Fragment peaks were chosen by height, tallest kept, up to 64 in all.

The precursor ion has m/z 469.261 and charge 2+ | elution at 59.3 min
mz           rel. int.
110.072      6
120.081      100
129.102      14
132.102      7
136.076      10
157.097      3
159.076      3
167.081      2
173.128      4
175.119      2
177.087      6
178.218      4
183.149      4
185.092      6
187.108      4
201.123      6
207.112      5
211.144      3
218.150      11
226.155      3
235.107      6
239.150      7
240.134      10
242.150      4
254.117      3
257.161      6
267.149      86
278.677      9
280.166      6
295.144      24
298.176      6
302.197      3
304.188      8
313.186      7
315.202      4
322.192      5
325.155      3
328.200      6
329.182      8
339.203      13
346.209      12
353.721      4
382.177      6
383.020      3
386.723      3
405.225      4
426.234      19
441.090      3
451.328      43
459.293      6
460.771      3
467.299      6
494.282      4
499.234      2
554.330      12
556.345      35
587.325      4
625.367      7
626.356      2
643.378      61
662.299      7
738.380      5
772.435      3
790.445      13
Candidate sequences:
- FFSPLQKA, probability 0.99
Modifications: none
Explained intensity: 72%
Bond coverage: 6 of 7
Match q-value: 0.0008
Protein: 2,4-dienoyl-CoA reductase [(3E)-enoyl-CoA-producing], mitochondrial (DECR1, Q16698)
Measured neutral mass: 936.507 Da
Residues whose order the peaks leave open: K7-A8
What each peak is: 218.150 y2, 346.209 y3, 459.293 y4, 556.345 y5, 278.677 y5²⁺, 643.378 y6, 322.192 y6²⁺, 790.445 y7, 295.144 b2, 382.177 b3, 201.123 y2-NH3, 328.200 y3-H2O, 329.182 y3-NH3, 625.367 y6-H2O, 626.356 y6-NH3, 313.186 y6-H2O²⁺, 772.435 y7-H2O, 386.723 y7-H2O²⁺, 267.149 a2, 157.097 internal-SP-CO, 167.081 internal-SP-H2O, 183.149 internal-PL-CO, 185.092 internal-SP, 207.112 internal-FS-CO, 211.144 internal-PL, 235.107 internal-FS, 242.150 internal-LQ, 257.161 internal-QK, 280.166 internal-SPL-H2O, 298.176 internal-SPL, 339.203 internal-PLQ, 426.234 internal-SPLQ, 467.299 internal-PLQK, 120.081 imm. F

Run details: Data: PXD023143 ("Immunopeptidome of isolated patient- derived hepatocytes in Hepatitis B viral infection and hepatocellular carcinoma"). Taxonomy: Homo sapiens. Sample conditions: extract: HLA-I bound peptides (immunoprecipitation). Protease digestion: not performed. Fragmentation: HCD; instrument: Orbitrap Fusion Lumos.